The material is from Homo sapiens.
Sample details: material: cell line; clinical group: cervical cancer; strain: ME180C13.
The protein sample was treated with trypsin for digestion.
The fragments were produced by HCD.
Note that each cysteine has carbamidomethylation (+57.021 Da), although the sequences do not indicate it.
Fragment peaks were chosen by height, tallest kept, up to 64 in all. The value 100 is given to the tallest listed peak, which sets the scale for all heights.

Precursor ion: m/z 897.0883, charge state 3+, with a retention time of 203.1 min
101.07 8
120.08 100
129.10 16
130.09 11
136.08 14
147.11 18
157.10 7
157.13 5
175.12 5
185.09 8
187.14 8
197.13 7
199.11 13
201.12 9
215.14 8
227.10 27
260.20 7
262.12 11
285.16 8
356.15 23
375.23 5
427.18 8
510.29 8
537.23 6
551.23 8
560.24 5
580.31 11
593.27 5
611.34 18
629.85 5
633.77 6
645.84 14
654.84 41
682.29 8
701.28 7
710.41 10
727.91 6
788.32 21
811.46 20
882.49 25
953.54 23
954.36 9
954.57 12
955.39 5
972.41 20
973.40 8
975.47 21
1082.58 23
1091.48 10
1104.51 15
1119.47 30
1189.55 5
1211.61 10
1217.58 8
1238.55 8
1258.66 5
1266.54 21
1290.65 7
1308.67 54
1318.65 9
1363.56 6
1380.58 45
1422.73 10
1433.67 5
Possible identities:
1. DEREGNSPSFFNPEEAATVTSYLK selected as M+1 (confidence 0.90)
Modifications: none | Matched intensity: 80% | Cleavages seen: 16 of 23 | Organism: Homo sapiens | Precursor neutral mass: 2688.243 Da (M+1 peak) | Stretches of unproven order: D1-N6, P8-S9, S21-Y22
Peak annotations: 120.08 = immonium F; 129.10 = y1-H2O; 130.09 = y1-NH3; 136.08 = immonium Y; 147.11 = y1; 157.10 = internal-SP-CO; 185.09 = internal-SP; 199.11 = internal-PE-CO; 201.12 = internal-TV; 227.10 = internal-PE; 260.20 = y2; 262.12 = internal-FN; 356.15 = internal-PEE; 427.18 = internal-PEEA; 510.29 = y4; 551.23 = b10-H2O 2+; 560.24 = b10 2+; 593.27 = internal-PSFFN; 611.34 = y5; 633.77 = b11 2+; 645.84 = y12-H2O 2+; 654.84 = y12 2+; 682.29 = b12-NH3 2+; 701.28 = b6; 710.41 = y6; 788.32 = b7; 811.46 = y7; 882.49 = y8; 953.54 = y9; 972.41 = b9; 1082.58 = y10; 1091.48 = a10; 1119.47 = b10; 1211.61 = y11; 1238.55 = a11; 1266.54 = b11; 1290.65 = y12-H2O; 1308.67 = y12; 1363.56 = b12-NH3; 1380.58 = b12; 1422.73 = y13